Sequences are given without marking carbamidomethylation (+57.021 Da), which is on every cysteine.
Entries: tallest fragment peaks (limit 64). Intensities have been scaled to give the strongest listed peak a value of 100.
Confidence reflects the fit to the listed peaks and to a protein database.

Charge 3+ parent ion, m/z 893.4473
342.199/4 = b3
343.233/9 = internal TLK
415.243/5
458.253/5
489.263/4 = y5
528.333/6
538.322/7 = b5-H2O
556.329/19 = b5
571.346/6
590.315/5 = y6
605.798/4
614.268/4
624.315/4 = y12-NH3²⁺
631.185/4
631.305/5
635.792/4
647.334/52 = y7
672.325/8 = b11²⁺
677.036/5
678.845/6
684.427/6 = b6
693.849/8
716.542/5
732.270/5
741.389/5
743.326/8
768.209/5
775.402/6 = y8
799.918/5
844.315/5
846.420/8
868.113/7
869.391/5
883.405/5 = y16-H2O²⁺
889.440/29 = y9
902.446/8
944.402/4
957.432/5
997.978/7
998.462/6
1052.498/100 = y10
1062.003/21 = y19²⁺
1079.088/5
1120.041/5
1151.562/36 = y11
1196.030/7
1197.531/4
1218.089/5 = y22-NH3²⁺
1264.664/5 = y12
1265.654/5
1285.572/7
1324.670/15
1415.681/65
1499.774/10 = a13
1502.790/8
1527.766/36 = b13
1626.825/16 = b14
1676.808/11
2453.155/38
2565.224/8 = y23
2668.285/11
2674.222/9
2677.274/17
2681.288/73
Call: IIDTLKPNQCCALVYNQGTTGPSK
Confidence in the match: 0.99
Modifications: only the fixed ones
Calculated monoisotopic mass: 2677.3204 Da
Precursor mass error: -0.1 ppm
Backbone bonds with an ion: 13 of 23
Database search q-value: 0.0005
Protein's organism: Mus musculus

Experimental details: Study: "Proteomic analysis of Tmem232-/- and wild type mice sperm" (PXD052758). Organism(s): Mus musculus. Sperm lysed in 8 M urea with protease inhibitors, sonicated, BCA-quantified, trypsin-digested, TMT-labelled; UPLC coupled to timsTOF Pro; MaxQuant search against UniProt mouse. Enzymatic digestion was performed using trypsin. For these measurements the instrument was timsTOF Pro. The software merged each recognised isotope cluster into one peak at charge 1.